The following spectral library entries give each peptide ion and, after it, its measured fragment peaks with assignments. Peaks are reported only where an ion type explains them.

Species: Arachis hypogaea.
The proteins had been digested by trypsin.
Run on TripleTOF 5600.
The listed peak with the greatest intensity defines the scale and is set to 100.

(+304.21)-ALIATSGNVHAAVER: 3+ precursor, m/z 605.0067
110.071 94 immonium H
158.092 41 y1-17
175.118 64 y1
305.214 41 whole tag
348.250 25 a1
461.339 29 a2
468.236 23 y9-17^2
474.260 40 y4
489.342 89 b2
545.296 100 y5
602.418 70 b3
682.369 100 y6
774.512 17 b5
918.539 17 b7
1039.547 29 y10
1131.650 23 b9
1140.577 29 y11
1211.616 35 y12
Probability: 0.99

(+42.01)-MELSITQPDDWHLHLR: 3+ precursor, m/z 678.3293
104.052 10 immonium M
110.074 21 immonium H
146.065 41 a1
159.094 17 immonium W
174.060 81 b1
288.207 14 y2
303.103 47 b2
364.236 7 LHL internal
388.191 7 a3
408.235 10 y3-17
425.262 27 y3
485.207 20 b4-18
538.344 33 y4
546.273 9 y8^2
650.321 6 y10-17^2
658.390 5 y5-17
675.405 30 y5
809.412 6 y13^2
861.472 25 y6
958.506 5 y7-18
976.519 25 y7
1091.559 8 y8
1188.589 100 y9
1417.687 7 y11
Probability: 0.99